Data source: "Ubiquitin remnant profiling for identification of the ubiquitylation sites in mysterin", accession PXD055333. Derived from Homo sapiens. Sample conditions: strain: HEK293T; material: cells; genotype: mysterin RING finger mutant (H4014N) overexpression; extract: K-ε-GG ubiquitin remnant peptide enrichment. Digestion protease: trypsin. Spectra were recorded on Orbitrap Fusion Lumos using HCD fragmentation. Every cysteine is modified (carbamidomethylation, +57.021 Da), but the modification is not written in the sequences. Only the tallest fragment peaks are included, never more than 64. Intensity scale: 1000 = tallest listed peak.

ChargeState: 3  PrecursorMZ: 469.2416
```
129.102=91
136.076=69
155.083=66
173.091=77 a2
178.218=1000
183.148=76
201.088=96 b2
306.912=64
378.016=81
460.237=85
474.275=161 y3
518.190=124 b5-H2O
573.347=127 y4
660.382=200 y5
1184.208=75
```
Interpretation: AEM[+15.9949]STPLSVK[+114.0429]GR
Match probability: 0.90
Error: -0.1 ppm | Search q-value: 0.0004 | Organism: Homo sapiens